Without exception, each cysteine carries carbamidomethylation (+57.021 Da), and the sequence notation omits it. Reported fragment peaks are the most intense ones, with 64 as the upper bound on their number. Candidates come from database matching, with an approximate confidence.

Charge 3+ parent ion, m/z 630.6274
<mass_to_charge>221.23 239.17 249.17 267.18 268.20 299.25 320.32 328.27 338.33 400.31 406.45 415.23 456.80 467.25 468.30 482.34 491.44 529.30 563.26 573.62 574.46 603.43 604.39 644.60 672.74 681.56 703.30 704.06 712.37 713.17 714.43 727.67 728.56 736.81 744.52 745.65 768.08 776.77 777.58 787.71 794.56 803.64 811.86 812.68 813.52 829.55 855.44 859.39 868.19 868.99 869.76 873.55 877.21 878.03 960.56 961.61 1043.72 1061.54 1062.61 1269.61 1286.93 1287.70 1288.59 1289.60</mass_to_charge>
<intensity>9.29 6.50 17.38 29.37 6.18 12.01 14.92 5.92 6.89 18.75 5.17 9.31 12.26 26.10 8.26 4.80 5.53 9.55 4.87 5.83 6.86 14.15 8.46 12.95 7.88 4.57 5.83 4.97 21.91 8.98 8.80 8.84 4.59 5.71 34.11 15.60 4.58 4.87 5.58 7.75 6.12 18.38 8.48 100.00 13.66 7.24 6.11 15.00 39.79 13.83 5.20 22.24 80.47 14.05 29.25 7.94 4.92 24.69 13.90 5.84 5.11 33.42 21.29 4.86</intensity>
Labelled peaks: 299.25 y3 +SGK[Label:13C(6)15N(2)] | 400.31 y4 +T | 529.30 y5 +E | 744.52 y7 +NT | 873.55 y8 +E | 960.56 y9 +S | 1061.54 y10 +T | 1287.70 y12 +PE | 644.60 y12^2+ | 712.37 y13^2+ +K[Label:13C(6)15N(2)] | 812.68 y15^2+ +AE | 877.21 y16^2+ +E | 267.18 b2 +HE | 338.33 b3 +A | 467.25 b4 +E | 603.43 b5 +K[Label:13C(6)15N(2)] | 829.55 b7 +PE | 681.56 b12^2+ | 768.08 y14-18^2+ | 803.64 y15-18^2+ | 249.17 b2-18 | 320.32 b3-18 | 456.80 b8-18^2+ | 859.39 b16-18^2+ | 239.17 a2 | 415.23 b7^2+ or b11-18^3+ | 868.19 y16-18^2+ or b16^2+ | 468.30 b4 M+1 | 745.65 y7 M+1 | 961.61 y9 M+1 | 1062.61 y10 M+1 | 1288.59 y12 M+1
Potential peptides: {"HEAEK[Label:13C(6)15N(2)]PETSENTETSGK[Label:13C(6)15N(2)]": 0.99}
PTMs: a heavy SILAC label on K5 and a heavy SILAC label on K17
Monoisotopic mass: 1888.8621 Da
Cleavages seen: 12 of 16
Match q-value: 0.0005
Neutral mass: 1888.860 Da
Residues whose order the peaks leave open: P6-E7, N11-T12, S15-K17

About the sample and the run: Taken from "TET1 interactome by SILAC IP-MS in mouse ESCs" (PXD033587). Species: Mus musculus. Conditions of this sample: material: embryonic stem cells; silac mix: empty vector IP (light) vs Tet1 FLAG IP (heavy). The proteins had been digested by trypsin. MS2 spectra: CID, acquired on LTQ Orbitrap Velos. The fragment scans are low resolution (about ±0.5 m/z).